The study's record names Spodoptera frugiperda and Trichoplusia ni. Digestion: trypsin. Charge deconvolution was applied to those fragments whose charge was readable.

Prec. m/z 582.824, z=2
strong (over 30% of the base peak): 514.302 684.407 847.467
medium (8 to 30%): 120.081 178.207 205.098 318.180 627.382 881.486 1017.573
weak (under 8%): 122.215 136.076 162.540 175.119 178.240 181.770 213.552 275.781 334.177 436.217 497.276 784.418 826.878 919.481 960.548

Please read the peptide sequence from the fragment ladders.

The precursor ion (m/z 582.824, charge 2+) has a neutral mass of 1163.633 Da.

y-ion series, C-terminus onward, starting at 19.018 (water plus a proton):
y1 175.119: +156.101 = R
y? 514.302: +339.183 = residues left unassigned
y? 627.382: +113.080 = L/I
y? 684.407: +57.025 = G
y? 847.467: +163.060 = Y
y? 960.548: +113.081 = L/I
y? 1017.573: +57.025 = G
Spacing between the final y ion and MH+: 147.07 = F

Starting from a proton (1.007), the b series reads from the N-terminus:
b2 205.098: +204.091 = possibly F + G (order not shown)
b3 318.180: +113.082 = L/I

These singly charged ions give only part of the sequence: FGLYGL[339.183]R. Leu and Ile weigh the same, so both are written L.

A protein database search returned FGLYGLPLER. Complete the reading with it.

The gap of 339.183 is PLE, calculated 339.179.
The whole peptide comes to 1163.634 Da, against 1163.633 measured.

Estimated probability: 99%
Fragment assignments: {"imm. F": 120.081, "imm. Y": 136.076, "y_1": 175.119, "b_2": 205.098, "b_3": 318.180, "int. GLY": 334.177, "y_4-NH3": 497.276, "y_4": 514.302, "y_5": 627.382, "y_6": 684.407, "y_7": 847.467, "y_8": 960.548, "y_9": 1017.573}